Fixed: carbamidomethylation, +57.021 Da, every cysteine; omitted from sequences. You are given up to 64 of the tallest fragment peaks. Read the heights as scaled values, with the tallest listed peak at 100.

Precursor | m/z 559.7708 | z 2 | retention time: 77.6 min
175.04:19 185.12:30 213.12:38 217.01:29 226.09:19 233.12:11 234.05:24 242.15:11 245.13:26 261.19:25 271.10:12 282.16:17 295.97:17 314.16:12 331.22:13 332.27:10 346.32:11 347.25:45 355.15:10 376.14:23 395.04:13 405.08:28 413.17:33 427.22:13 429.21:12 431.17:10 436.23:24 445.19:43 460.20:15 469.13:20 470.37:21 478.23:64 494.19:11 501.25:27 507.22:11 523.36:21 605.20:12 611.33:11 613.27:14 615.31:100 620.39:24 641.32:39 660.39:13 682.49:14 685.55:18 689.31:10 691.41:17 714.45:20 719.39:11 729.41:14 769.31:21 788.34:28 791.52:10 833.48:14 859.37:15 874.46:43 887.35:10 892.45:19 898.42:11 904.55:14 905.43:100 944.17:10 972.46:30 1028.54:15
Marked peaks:
331.22: y3+ +AIK
478.23: y4+ +F
615.31: y5+ +H
714.45: y6+ +V
874.46: y7+ +C
245.13: b2+ +DE
405.08: b3+ +C
641.32: b5+ +VH
788.34: b6+ +F
859.37: b7+ +A
972.46: b8+ +I
217.01: a2+
613.27: a5+
Sequence: DECVHFAIK (0.99)
Mods: only the fixed ones; Chemical formula: C49H75N13O15S; Theoretical neutral mass: 1117.5226 Da; Error: +3.9 ppm; Cleavages seen: 7 of 8; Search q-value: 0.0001; Precursor neutral mass: 1117.527 Da

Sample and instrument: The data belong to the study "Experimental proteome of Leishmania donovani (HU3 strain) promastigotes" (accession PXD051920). The sample material stems from Leishmania donovani. The proteins had been digested by trypsin. The mass spectrometer used for acquisition was LTQ Orbitrap Velos. Expect fragment mass errors of up to 0.5 m/z.